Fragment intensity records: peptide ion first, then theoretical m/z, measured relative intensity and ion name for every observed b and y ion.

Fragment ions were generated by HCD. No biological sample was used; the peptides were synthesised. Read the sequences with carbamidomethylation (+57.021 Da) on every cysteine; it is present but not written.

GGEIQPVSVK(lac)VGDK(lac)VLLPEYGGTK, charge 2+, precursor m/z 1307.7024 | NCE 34
115.050 5 = b2, 147.113 3 = y1, 244.093 25 = b3
305.182 2 = y3, 357.177 14 = b4, 362.203 13 = y4
485.235 4 = b5, 525.267 20 = y5, 654.309 4 = y6
681.357 3 = b7, 751.362 100 = y7, 768.389 2 = b8
864.446 21 = y8, 977.530 15 = y9, 1276.715 5 = y11
1391.742 2 = y12, 1448.763 13 = y13, 1547.832 5 = y14
1747.948 4 = y15, 1934.048 2 = y17

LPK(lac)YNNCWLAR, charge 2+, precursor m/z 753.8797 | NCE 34
175.119 100 = y1, 211.144 27 = b2, 246.156 24 = y2
359.240 29 = y3, 411.260 77 = b3, 545.319 29 = y4
574.324 9 = b4

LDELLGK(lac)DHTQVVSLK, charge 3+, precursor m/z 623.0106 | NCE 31
147.113 52 = y1, 229.118 74 = b2, 260.197 18 = y2
347.229 34 = y3, 358.161 69 = b3, 446.297 19 = y4
456.269 2 = y8²⁺, 471.245 16 = b4, 513.783 1 = y9²⁺
545.366 6 = y5, 547.280 1 = b9²⁺, 584.329 2 = b5
613.841 10 = y10²⁺, 642.351 100 = y11²⁺, 673.424 4 = y6
698.893 85 = y12²⁺, 755.435 34 = y13²⁺, 774.472 8 = y7
819.957 22 = y14²⁺, 841.467 1 = b7, 877.470 25 = y15²⁺
911.531 8 = y8, 1026.558 11 = y9, 1194.600 1 = b10
1226.674 1 = y10, 1283.695 7 = y11, 1396.779 2 = y12

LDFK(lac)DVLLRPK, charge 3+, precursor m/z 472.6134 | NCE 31
147.113 100 = y1, 229.118 42 = b2, 244.166 34 = y2
313.721 21 = y5²⁺, 363.255 1 = y6²⁺, 376.187 4 = b3
400.267 57 = y3, 420.769 7 = y7²⁺, 452.245 12 = b7²⁺
513.351 60 = y4, 520.827 24 = y8²⁺, 594.361 33 = y9²⁺
626.435 78 = y5, 635.364 17 = b10²⁺, 651.874 62 = y10²⁺
691.330 16 = b5, 725.503 34 = y6, 790.398 5 = b6
840.530 46 = y7, 1040.646 13 = y8

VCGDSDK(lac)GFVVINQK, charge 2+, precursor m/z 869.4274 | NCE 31
147.113 100 = y1, 275.171 8 = y2, 317.128 59 = b3
389.214 70 = y3, 502.298 57 = y4, 601.367 44 = y5
700.435 25 = y6, 711.367 5 = y12²⁺, 847.504 16 = y7
904.525 34 = y8, 1104.641 6 = y9, 1219.668 7 = y10
1478.749 12 = y13